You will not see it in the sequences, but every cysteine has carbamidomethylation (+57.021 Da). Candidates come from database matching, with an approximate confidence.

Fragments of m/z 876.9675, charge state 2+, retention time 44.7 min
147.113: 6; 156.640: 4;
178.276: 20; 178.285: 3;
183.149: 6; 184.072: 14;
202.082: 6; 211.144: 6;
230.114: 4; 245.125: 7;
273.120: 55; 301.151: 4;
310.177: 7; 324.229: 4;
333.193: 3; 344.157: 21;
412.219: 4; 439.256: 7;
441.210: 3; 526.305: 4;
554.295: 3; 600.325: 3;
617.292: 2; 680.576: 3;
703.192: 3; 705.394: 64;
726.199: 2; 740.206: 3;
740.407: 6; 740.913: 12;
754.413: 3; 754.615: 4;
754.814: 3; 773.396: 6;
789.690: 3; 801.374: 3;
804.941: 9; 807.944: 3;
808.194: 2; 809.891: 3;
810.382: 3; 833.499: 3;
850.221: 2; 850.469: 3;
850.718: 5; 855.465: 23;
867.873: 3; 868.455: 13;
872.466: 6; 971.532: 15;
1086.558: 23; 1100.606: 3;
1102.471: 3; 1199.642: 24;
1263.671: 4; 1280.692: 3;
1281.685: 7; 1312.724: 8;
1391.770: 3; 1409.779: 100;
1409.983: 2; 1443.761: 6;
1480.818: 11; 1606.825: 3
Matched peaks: {"y1 +K": 147.113, "y2 +Y": 310.177, "y5 +SGY": 617.292, "y6 +R": 773.396, "y7 +V": 872.466, "y8 +V": 971.532, "y9 +D": 1086.558, "y10 +I": 1199.642, "y10(2+)": 600.325, "y11 +I": 1312.724, "y12 +P": 1409.779, "y12(2+)": 705.394, "y13 +A": 1480.818, "y13(2+)": 740.913, "y15(2+) +GA": 804.941, "b2 +[Carbamyl]-TG": 202.082, "b3 +A": 273.120, "b4 +A": 344.157, "b5 +P": 441.210, "b6 +I": 554.295, "b13": 1280.692, "b14 +Y": 1443.761, "b15 +Y": 1606.825, "y12-H2O": 1391.770, "b2-H2O": 184.072, "b13-NH3": 1263.671, "a3": 245.125, "parent-NH3(2+)": 868.455, "int. PI-CO": 183.149, "int. PI": 211.144, "int. PII": 324.229, "int. PIID": 439.256}
Top hit: [Carbamyl]-TGAAPIIDVVRSGYYK, fairly confident
Modifications: carbamylation on the N-terminus
Molecular formula: C79H125N21O24
Monoisotopic mass: 1751.9206 Da
Bonds covered: 14 of 15
Protein match: Large ribosomal subunit protein uL15 (RPL27A, P46776)
Protein positions: 95-110
Organism: Homo sapiens
Residues whose order the peaks leave open: S12-G13

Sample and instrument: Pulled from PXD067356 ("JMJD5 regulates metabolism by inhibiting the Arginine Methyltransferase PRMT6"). The study covers Homo sapiens and Mus musculus. The sample: genotype: JMJD5 wild type. The proteins had been digested by trypsin. Acquired on Orbitrap Fusion Lumos with HCD.